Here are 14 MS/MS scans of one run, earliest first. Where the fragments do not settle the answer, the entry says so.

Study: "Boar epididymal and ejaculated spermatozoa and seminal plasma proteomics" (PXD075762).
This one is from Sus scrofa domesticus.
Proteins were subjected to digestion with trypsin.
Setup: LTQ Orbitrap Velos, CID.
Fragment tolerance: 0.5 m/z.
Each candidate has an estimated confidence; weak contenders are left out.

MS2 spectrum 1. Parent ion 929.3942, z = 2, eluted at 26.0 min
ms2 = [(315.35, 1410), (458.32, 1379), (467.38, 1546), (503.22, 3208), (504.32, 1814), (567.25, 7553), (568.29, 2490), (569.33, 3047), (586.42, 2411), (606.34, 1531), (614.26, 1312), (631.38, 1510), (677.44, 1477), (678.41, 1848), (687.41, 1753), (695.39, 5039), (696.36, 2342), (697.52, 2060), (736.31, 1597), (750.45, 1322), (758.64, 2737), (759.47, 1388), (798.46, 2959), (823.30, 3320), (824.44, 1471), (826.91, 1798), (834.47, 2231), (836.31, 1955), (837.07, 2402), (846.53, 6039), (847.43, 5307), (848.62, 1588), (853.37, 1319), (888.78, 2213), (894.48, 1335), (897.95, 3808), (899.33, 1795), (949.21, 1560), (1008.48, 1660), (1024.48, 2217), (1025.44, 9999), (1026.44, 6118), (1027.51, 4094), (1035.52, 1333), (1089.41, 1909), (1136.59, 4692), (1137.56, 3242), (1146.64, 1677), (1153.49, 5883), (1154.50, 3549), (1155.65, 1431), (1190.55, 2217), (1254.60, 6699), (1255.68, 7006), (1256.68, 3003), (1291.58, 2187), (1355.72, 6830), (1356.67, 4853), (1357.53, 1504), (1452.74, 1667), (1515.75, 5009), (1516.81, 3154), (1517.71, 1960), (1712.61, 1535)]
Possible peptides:
1. GEGVC[+57.0215]TTQN[+0.9840]SQQC[+57.0215]M[+15.9949]LK (55%)
2. GEGVC[+57.0215]TTQ[+0.9840]NSQQC[+57.0215]M[+15.9949]LK (25%)
3. GEGVC[+57.0215]TTQNSQ[+0.9840]QC[+57.0215]M[+15.9949]LK (15%)
The peaks do not settle the modification site.
Precursor neutral mass: 1856.774 Da
Identified fragments, taking the likeliest candidate: 567.25 [y(4)+], 695.39 [y(5)+ +Q], 823.30 [y(6)+ +Q], 1025.44 [y(8)+ +N[+0.9840]S], 1153.49 [y(9)+ +Q], 1254.60 [y(10)+ +T], 1355.72 [y(11)+ +T], 1515.75 [y(12)+ +C[+57.0215]], 758.64 [y(12)++], 836.31 [y(14)++ +GV], 503.22 [b(5)+], 1035.52 [b(10)+], 1291.58 [b(12)+ +QQ], 1008.48 [y(8)-NH3+], 687.41 [b(7)-H2O+], 677.44 [y(5)-H2O+ or a(7)+], 678.41 [y(11)++ or y(5)-NH3+], 568.29 [y(4)+ M+1], 696.36 [y(5)+ M+1], 824.44 [y(6)+ M+1], 1026.44 [y(8)+ M+1], 1154.50 [y(9)+ M+1], 1356.67 [y(11)+ M+1], 1516.81 [y(12)+ M+1]

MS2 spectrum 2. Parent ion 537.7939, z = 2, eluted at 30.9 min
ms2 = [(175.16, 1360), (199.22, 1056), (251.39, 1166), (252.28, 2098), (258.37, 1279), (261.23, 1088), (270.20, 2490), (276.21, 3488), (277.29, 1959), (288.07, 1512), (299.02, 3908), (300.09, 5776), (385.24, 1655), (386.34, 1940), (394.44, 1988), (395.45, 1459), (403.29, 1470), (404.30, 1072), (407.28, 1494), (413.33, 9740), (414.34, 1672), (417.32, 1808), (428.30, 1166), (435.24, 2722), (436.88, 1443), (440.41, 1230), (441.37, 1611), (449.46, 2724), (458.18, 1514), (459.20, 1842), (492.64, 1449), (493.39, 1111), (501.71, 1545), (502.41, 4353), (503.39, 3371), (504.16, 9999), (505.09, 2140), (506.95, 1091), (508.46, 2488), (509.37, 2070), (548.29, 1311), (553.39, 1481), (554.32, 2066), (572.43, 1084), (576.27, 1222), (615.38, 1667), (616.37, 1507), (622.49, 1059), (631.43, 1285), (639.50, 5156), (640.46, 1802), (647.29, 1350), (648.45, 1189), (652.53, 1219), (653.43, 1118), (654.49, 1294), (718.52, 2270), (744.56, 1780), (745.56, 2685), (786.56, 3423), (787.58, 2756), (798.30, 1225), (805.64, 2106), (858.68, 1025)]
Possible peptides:
1. ASEFILHTR picked at isotope +1 (99%)
Monoisotopic mass: 1072.5665 Da | Bond coverage: 6 of 8 | Precursor neutral mass: 1073.573 Da (M+1 peak) | Order not shown by the fragments: A1-E3
Identified fragments: 175.16 [y(1)+ +R], 276.21 [y(2)+ +T], 413.33 [y(3)+ +H], 639.50 [y(5)+ +IL], 786.56 [y(6)+ +F], 288.07 [b(3)+ +ASE], 435.24 [b(4)+ +F], 548.29 [b(5)+ +I], 622.49 [y(5)-NH3+], 270.20 [b(3)-H2O+], 414.34 [y(3)+ M+1], 640.46 [y(5)+ M+1]

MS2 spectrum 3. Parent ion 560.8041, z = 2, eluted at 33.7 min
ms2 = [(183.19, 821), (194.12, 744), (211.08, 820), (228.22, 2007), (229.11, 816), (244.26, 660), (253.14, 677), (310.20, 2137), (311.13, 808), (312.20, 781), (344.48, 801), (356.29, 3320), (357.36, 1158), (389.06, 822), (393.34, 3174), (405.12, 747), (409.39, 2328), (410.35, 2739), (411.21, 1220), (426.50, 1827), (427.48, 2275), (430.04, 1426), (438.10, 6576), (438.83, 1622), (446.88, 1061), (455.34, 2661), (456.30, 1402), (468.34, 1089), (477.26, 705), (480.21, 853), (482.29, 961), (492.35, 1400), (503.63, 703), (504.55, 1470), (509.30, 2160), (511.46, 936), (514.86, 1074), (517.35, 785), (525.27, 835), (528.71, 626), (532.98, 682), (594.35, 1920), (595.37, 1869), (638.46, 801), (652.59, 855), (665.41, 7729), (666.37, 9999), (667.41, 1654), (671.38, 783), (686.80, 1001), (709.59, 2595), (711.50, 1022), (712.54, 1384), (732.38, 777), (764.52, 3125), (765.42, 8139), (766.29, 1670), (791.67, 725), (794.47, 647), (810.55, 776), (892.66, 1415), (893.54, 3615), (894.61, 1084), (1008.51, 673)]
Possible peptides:
1. LNQVAN[+0.9840]AVYK (65%)
2. LNQ[+0.9840]VANAVYK (20%)
3. LN[+0.9840]QVANAVYK (5%)
The peaks do not settle the modification site.
Precursor neutral mass: 1119.594 Da
Identified fragments, taking the likeliest candidate: 310.20 [y(2)+ +YK], 409.39 [y(3)+ +V], 480.21 [y(4)+ +A], 595.37 [y(5)+ +N[+0.9840]], 666.37 [y(6)+ +A], 765.42 [y(7)+ +V], 893.54 [y(8)+ +Q], 504.55 [y(9)++ +N], 228.22 [b(2)+ +LN], 356.29 [b(3)+ +Q], 455.34 [b(4)+ +V], 712.54 [b(7)+ +AN[+0.9840]A], 211.08 [b(2)-NH3+], 509.30 [b(5)-NH3+], 794.47 [b(8)-NH3+], 357.36 [b(3)+ M+1], 667.41 [y(6)+ M+1], 766.29 [y(7)+ M+1], 894.61 [y(8)+ M+1]

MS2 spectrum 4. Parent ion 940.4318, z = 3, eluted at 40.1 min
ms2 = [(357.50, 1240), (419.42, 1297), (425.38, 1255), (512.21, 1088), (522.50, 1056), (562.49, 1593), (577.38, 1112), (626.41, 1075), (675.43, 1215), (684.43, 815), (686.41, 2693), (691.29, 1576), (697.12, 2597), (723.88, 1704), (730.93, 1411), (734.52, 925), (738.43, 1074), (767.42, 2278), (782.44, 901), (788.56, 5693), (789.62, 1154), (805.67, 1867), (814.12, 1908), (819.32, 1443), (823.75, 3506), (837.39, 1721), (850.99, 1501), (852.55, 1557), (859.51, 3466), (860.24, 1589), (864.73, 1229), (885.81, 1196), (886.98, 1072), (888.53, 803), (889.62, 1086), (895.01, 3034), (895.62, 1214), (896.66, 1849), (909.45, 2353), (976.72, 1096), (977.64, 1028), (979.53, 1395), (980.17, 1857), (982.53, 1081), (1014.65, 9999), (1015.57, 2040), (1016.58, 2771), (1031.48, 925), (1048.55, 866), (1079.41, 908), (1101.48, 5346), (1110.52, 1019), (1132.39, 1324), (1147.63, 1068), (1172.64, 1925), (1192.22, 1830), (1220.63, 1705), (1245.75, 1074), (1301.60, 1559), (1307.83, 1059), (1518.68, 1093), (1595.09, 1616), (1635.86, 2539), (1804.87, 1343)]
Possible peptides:
1. LRYQNLENDEDGAQASPEPDGGVSTR picked at isotope +1 (85%)
2. something unlisted (15%)
Monoisotopic mass: 2817.2802 Da | Bond coverage: 8 of 25 | Precursor neutral mass: 2818.274 Da (M+1 peak) | Order not shown by the fragments: L1-N5, L6-N8, D9-G12, P17-P19, D20-R26
Identified fragments: 691.29 [y(7)+], 1014.65 [y(10)+ +PEP], 1101.48 [y(11)+ +S], 1172.64 [y(12)+ +A], 686.41 [y(14)++ +AQ], 675.43 [b(5)+], 1031.48 [b(8)+ +LEN], 1518.68 [b(13)+], 823.75 [b(14)++ +Q], 859.51 [b(15)++ +A], 1804.87 [b(16)+ +S], 889.62 [a(7)+], 788.56 [y(8)+ or b(6)+], 1015.57 [y(10)+ M+1]

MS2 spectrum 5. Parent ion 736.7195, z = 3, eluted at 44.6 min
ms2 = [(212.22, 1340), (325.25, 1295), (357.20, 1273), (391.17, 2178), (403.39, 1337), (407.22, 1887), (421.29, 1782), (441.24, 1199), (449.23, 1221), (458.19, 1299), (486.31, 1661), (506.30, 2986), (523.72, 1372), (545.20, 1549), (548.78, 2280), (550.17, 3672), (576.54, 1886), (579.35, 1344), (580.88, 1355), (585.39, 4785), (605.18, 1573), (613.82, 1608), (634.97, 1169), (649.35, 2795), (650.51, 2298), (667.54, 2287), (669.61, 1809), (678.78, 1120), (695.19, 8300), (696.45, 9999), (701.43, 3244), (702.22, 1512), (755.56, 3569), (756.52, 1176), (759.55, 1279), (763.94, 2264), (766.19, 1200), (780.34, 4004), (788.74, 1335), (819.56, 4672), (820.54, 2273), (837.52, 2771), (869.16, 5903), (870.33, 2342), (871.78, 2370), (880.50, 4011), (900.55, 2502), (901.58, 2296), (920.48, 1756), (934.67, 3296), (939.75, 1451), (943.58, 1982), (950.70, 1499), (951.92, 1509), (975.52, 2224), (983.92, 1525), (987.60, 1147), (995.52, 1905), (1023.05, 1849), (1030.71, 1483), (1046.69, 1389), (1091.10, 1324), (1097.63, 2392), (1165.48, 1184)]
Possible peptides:
1. AGLTKPLKEGDYDGLVEVM[+15.9949]R picked at isotope +1 (99%)
Monoisotopic mass: 2206.1304 Da | Bond coverage: 11 of 19 | Precursor neutral mass: 2207.137 Da (M+1 peak) | Order not shown by the fragments: A1-L3, T4-K5, P6-L7, K8-G10, G14-L15, M19-R20
Identified fragments: 421.29 [y(3)+ +VM[+15.9949]R], 550.17 [y(4)+ +E], 649.35 [y(5)+ +V], 819.56 [y(7)+ +GL], 934.67 [y(8)+ +D], 1097.63 [y(9)+ +Y], 763.94 [y(13)++], 869.16 [y(15)++ +PL], 983.92 [y(17)++ +TK], 995.52 [b(10)+], 695.19 [b(13)++ +DYD], 780.34 [b(15)++ +GL], 943.58 [b(18)++ +VEV], 403.39 [y(3)-H2O+], 325.25 [b(4)-H2O+ or y(5)++]

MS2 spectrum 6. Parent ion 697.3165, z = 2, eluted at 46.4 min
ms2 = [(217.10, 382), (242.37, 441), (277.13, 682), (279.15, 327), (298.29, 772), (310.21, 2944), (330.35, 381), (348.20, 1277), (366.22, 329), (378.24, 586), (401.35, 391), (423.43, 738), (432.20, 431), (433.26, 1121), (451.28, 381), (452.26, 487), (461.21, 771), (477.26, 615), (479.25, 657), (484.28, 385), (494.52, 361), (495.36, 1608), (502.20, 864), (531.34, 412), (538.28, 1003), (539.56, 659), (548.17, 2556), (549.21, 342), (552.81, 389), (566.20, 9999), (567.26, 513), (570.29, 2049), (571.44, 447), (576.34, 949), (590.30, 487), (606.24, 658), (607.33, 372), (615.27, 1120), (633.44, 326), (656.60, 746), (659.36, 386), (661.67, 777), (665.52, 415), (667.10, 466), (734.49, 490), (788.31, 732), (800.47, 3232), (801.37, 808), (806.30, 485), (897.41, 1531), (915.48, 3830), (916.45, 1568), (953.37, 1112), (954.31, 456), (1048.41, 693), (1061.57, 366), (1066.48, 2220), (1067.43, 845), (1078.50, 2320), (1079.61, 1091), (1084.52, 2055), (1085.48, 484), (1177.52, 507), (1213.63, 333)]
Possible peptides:
1. ESVYDTEM[+15.9949]IKY (99%)
Monoisotopic mass: 1392.6119 Da | Bond coverage: 7 of 10 | Precursor neutral mass: 1392.618 Da | Cleavage: one end was not made by the enzyme | Order not shown by the fragments: E1-S2, T6-E7, K10-Y11
Identified fragments: 310.21 [y(2)+ +KY], 423.43 [y(3)+ +I], 570.29 [y(4)+ +M[+15.9949]], 800.47 [y(6)+ +TE], 915.48 [y(7)+ +D], 1078.50 [y(8)+ +Y], 1177.52 [y(9)+ +V], 217.10 [b(2)+ +ES], 479.25 [b(4)+ +VY], 1084.52 [b(9)+], 897.41 [y(7)-H2O+], 1061.57 [y(8)-NH3+], 298.29 [b(3)-H2O+], 461.21 [b(4)-H2O+], 576.34 [b(5)-H2O+], 806.30 [b(7)-H2O+], 953.37 [b(8)-H2O+], 1066.48 [b(9)-H2O+], 451.28 [a(4)+], 571.44 [y(4)+ M+1], 801.37 [y(6)+ M+1], 916.45 [y(7)+ M+1], 954.31 [b(8)-H2O+ M+1], 1067.43 [b(9)-H2O+ M+1], 1079.61 [y(8)+ M+1], 1085.48 [b(9)+ M+1]

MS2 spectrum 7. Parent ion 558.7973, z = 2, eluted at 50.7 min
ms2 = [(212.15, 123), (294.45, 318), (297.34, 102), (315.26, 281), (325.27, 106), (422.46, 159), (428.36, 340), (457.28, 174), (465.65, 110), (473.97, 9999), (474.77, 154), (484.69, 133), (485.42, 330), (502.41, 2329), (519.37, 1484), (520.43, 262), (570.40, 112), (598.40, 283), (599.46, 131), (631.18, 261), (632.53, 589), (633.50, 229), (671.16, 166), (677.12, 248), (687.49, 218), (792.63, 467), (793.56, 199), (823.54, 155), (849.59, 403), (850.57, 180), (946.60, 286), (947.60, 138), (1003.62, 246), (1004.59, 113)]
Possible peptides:
1. IGPGC[+57.0215]LPQFK (99%)
Monoisotopic mass: 1115.5798 Da | Bond coverage: 7 of 9 | Precursor neutral mass: 1115.580 Da | Cleavage: one end was not made by the enzyme | Order not shown by the fragments: P7-Q8, F9-K10
Identified fragments: 294.45 [y(2)+ +FK], 519.37 [y(4)+ +PQ], 632.53 [y(5)+ +L], 792.63 [y(6)+ +C[+57.0215]], 849.59 [y(7)+ +G], 946.60 [y(8)+ +P], 473.97 [y(8)++], 1003.62 [y(9)+ +G], 485.42 [b(5)+], 598.40 [b(6)+ +L], 823.54 [b(8)+ +PQ], 502.41 [y(4)-NH3+ or y(9)++], 520.43 [y(4)+ M+1], 599.46 [b(6)+ M+1], 633.50 [y(5)+ M+1], 793.56 [y(6)+ M+1], 850.57 [y(7)+ M+1], 947.60 [y(8)+ M+1], 1004.59 [y(9)+ M+1]

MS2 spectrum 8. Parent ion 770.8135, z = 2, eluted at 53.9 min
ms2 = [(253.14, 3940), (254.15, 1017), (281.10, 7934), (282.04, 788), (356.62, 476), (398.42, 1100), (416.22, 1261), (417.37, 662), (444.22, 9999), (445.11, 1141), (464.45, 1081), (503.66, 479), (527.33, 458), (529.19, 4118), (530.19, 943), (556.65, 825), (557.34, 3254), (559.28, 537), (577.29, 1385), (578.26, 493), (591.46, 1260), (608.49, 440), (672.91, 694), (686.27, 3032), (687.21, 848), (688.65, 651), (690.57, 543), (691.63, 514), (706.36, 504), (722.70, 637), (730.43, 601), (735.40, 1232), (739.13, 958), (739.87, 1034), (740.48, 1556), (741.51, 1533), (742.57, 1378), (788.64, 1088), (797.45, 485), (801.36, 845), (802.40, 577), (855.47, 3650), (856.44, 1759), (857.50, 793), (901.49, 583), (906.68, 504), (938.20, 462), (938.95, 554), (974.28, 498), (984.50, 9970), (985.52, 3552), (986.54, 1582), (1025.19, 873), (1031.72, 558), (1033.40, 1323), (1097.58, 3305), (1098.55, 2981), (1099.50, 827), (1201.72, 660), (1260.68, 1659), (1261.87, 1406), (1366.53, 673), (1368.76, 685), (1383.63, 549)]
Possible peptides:
1. C[+39.9949]HYIEDYC[+57.0215]LER (75%)
2. something unlisted (25%)
Precursor neutral mass: 1539.612 Da
Identified fragments: 417.37 [y(3)+ +LER], 577.29 [y(4)+ +C[+57.0215]], 740.48 [y(5)+ +Y], 855.47 [y(6)+ +D], 984.50 [y(7)+ +E], 1097.58 [y(8)+ +I], 1260.68 [y(9)+ +Y], 281.10 [b(2)+ +C[+39.9949]H], 444.22 [b(3)+ +Y], 557.34 [b(4)+ +I], 686.27 [b(5)+ +E], 801.36 [b(6)+ +D], 1366.53 [b(10)+], 559.28 [y(4)-H2O+], 253.14 [a(2)+], 416.22 [a(3)+], 445.11 [b(3)+ M+1], 578.26 [y(4)+ M+1], 687.21 [b(5)+ M+1], 856.44 [y(6)+ M+1], 985.52 [y(7)+ M+1], 1261.87 [y(9)+ M+1]

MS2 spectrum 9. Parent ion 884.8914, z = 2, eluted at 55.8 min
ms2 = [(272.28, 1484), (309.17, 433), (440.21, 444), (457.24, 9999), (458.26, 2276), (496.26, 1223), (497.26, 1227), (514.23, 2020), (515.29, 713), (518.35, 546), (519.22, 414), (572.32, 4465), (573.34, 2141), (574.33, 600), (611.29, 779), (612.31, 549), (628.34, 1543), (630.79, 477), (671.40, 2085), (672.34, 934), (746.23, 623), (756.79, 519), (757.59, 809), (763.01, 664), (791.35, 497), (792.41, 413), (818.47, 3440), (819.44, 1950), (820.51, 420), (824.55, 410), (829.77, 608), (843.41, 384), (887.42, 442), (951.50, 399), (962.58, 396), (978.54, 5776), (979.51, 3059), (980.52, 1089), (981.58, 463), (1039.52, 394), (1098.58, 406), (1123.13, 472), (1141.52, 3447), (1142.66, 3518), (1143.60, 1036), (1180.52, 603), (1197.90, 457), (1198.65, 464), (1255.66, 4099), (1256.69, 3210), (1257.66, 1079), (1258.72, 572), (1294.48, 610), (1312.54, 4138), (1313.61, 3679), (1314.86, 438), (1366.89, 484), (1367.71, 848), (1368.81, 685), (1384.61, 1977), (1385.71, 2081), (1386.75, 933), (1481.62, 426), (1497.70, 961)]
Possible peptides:
1. C[+39.9949]IKENYC[+57.0215]FVDGQPR (75%)
2. something unlisted (25%)
Precursor neutral mass: 1767.768 Da
Identified fragments: 272.28 [y(2)+ +PR], 457.24 [y(4)+ +GQ], 572.32 [y(5)+ +D], 671.40 [y(6)+ +V], 818.47 [y(7)+ +F], 978.54 [y(8)+ +C[+57.0215]], 1141.52 [y(9)+ +Y], 1255.66 [y(10)+ +N], 1384.61 [y(11)+ +E], 514.23 [b(4)+], 628.34 [b(5)+ +N], 791.35 [b(6)+ +Y], 951.50 [b(7)+ +C[+57.0215]], 1098.58 [b(8)+ +F], 1312.54 [b(10)+ +VD], 1497.70 [b(12)+ +GQ], 440.21 [y(4)-NH3+], 1367.71 [y(11)-NH3+], 496.26 [b(4)-H2O+], 497.26 [b(4)-NH3+], 611.29 [b(5)-NH3+], 1180.52 [b(9)-NH3+], 1294.48 [b(10)-H2O+], 458.26 [y(4)+ M+1], 515.29 [b(4)+ M+1], 573.34 [y(5)+ M+1], 672.34 [y(6)+ M+1], 819.44 [y(7)+ M+1], 979.51 [y(8)+ M+1], 1256.69 [y(10)+ M+1], 1313.61 [b(10)+ M+1], 1368.81 [y(11)-NH3+ M+1], 1385.71 [y(11)+ M+1]

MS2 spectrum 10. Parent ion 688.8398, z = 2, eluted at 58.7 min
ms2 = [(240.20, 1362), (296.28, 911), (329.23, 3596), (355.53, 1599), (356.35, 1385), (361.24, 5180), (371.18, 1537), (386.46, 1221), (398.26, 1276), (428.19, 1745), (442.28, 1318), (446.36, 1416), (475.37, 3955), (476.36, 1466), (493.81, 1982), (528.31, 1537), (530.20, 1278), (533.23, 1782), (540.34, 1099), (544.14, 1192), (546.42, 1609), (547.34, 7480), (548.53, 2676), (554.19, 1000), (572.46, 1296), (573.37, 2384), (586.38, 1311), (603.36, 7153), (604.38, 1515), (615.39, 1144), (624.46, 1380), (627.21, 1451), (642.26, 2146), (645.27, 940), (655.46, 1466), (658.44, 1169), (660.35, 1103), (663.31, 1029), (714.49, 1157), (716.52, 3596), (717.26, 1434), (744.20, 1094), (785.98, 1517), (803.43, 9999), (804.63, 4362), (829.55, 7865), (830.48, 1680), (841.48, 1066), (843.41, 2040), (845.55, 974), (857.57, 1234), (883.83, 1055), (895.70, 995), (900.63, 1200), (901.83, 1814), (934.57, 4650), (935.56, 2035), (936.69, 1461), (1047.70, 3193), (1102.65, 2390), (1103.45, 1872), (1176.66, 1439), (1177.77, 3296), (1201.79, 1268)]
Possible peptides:
1. AQELMSLQNWR picked at isotope +1 (90%)
Monoisotopic mass: 1374.6714 Da | Bond coverage: 9 of 10 | Precursor neutral mass: 1375.665 Da (M+1 peak) | Order not shown by the fragments: A1-Q2
Identified fragments: 361.24 [y(2)+ +WR], 475.37 [y(3)+ +N], 603.36 [y(4)+ +Q], 716.52 [y(5)+ +L], 803.43 [y(6)+ +S], 934.57 [y(7)+ +M], 1047.70 [y(8)+ +L], 1176.66 [y(9)+ +E], 329.23 [b(3)+ +AQE], 442.28 [b(4)+ +L], 573.37 [b(5)+ +M], 660.35 [b(6)+ +S], 1201.79 [b(10)+], 586.38 [y(4)-NH3+], 476.36 [y(3)+ M+1], 604.38 [y(4)+ M+1], 804.63 [y(6)+ M+1], 935.56 [y(7)+ M+1]

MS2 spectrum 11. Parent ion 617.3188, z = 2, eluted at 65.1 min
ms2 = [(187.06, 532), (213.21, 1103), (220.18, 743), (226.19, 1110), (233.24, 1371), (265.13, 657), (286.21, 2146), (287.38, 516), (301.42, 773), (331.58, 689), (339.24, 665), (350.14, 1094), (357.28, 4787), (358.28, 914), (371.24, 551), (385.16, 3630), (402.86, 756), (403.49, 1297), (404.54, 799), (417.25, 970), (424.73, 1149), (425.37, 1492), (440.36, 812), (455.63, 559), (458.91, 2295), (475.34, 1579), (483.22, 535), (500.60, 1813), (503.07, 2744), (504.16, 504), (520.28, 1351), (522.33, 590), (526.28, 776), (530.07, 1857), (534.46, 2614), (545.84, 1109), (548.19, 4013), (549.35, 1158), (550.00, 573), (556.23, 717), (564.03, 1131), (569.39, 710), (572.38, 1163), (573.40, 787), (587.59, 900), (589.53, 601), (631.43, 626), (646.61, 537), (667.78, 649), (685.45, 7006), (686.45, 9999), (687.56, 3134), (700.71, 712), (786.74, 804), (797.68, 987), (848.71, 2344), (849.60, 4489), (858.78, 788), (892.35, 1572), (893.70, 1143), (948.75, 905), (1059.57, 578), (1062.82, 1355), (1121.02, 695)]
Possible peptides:
1. LGDVYPWLN[+0.9840]R (95%)
Monoisotopic mass: 1232.6190 Da | Bond coverage: 6 of 9 | Precursor neutral mass: 1232.623 Da | Order not shown by the fragments: L1-D3, L8-N9
Identified fragments: 403.49 [y(3)+ +LN[+0.9840]R], 589.53 [y(4)+ +W], 686.45 [y(5)+ +P], 849.60 [y(6)+ +Y], 425.37 [y(6)++], 948.75 [y(7)+ +V], 286.21 [b(3)+ +LGD], 385.16 [b(4)+ +V], 548.19 [b(5)+ +Y], 1059.57 [b(9)+], 572.38 [y(4)-NH3+], 357.28 [a(4)+], 549.35 [b(5)+ M+1], 687.56 [y(5)+ M+1]

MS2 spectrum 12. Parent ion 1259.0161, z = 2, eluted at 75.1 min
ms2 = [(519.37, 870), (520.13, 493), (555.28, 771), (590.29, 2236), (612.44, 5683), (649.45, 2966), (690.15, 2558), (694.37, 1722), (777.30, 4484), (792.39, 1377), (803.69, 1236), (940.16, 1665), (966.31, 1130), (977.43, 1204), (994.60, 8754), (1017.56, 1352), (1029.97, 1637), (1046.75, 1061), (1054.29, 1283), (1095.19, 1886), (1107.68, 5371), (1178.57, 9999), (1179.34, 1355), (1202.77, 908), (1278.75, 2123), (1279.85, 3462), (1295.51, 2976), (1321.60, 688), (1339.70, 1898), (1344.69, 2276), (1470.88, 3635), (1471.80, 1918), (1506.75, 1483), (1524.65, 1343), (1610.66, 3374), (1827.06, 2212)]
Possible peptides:
1. DEEDSDPC[+57.0215]VYEALSDSDAVLC[+57.0215]K (90%)
Monoisotopic mass: 2516.0207 Da | Bond coverage: 8 of 21 | Precursor neutral mass: 2516.018 Da | Cleavage: one end was not made by the enzyme | Order not shown by the fragments: D1-D6, P7-V9, Y10-E11, S16-A18, V19-K22
Identified fragments: 519.37 [y(4)+], 792.39 [y(7)+ +SDA], 994.60 [y(9)+ +SD], 1107.68 [y(10)+ +L], 1178.57 [y(11)+ +A], 1470.88 [y(13)+ +YE], 1827.06 [y(16)+ +PC[+57.0215]V], 1339.70 [b(11)+], 1610.66 [b(14)+ +ALS], 977.43 [y(9)-NH3+], 1321.60 [b(11)-H2O+], 1471.80 [y(13)+ M+1]

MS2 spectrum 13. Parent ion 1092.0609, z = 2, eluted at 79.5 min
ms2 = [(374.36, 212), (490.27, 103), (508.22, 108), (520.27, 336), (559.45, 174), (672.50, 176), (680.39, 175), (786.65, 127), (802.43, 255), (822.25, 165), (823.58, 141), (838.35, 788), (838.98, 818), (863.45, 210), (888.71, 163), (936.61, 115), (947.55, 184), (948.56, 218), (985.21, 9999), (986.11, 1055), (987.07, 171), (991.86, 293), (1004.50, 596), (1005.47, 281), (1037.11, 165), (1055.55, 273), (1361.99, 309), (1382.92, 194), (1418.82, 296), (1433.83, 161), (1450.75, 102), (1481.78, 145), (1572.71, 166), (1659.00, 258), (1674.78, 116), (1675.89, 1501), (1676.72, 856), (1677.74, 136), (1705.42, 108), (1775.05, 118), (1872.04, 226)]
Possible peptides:
1. ITPPVPC[+57.0215]GPFIGPGC[+57.0215]LPQ[+0.9840]FK (95%)
Monoisotopic mass: 2182.0955 Da | Bond coverage: 6 of 19 | Precursor neutral mass: 2182.107 Da | Order not shown by the fragments: I1-T2, P3-V5, P6-C7, G8-I11, P13-L16, P17-K20
Identified fragments: 520.27 [y(4)+], 947.55 [y(8)+], 1004.50 [y(9)+ +G], 1418.82 [y(13)+], 1675.89 [y(15)+ +PC[+57.0215]], 838.35 [y(15)++], 985.21 [y(18)++ +PPV], 1659.00 [y(15)-NH3+], 1005.47 [y(9)+ M+1], 1676.72 [y(15)+ M+1]

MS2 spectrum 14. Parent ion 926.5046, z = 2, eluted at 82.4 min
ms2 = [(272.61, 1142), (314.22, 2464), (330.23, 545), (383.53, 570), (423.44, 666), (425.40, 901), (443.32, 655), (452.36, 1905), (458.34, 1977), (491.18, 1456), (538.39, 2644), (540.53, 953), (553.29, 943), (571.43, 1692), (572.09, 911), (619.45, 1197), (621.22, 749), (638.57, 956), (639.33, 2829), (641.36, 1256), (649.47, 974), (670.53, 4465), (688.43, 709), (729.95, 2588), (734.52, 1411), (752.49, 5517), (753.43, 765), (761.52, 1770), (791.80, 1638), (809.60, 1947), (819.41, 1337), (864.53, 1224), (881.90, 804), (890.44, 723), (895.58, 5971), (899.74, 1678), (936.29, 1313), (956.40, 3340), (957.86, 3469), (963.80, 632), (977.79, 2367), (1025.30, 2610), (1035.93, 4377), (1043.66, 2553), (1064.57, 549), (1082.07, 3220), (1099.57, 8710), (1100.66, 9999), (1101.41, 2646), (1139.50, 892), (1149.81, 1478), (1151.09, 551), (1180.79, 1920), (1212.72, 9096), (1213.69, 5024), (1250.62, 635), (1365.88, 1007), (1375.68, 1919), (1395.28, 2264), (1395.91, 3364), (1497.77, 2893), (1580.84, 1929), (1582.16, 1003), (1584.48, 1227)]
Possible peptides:
1. TLDPLVIGM[+15.9949]PQ[+0.9840]VLWPR (90%)
2. TLDPLVIGM[+15.9949]PQVLWPR picked at isotope +1 (5%)
Either deamidation, or the instrument picked a heavier isotope.
Monoisotopic mass: 1850.9964 Da | Bond coverage: 11 of 15 | Precursor neutral mass: 1850.995 Da | Order not shown by the fragments: T1-L2, P4-L5, P10-Q11, P15-R16
Identified fragments, taking the likeliest candidate: 458.34 [y(3)+ +WPR], 571.43 [y(4)+ +L], 670.53 [y(5)+ +V], 1043.66 [y(8)+ +M[+15.9949]PQ[+0.9840]], 1100.66 [y(9)+ +G], 1213.69 [y(10)+ +I], 819.41 [y(14)++], 330.23 [b(3)+ +TLD], 540.53 [b(5)+ +PL], 639.33 [b(6)+ +V], 752.49 [b(7)+ +I], 809.60 [b(8)+ +G], 956.40 [b(9)+ +M[+15.9949]], 1580.84 [b(14)+], 553.29 [y(4)-H2O+], 621.22 [b(6)-H2O+], 734.52 [b(7)-H2O+], 753.43 [b(7)+ M+1]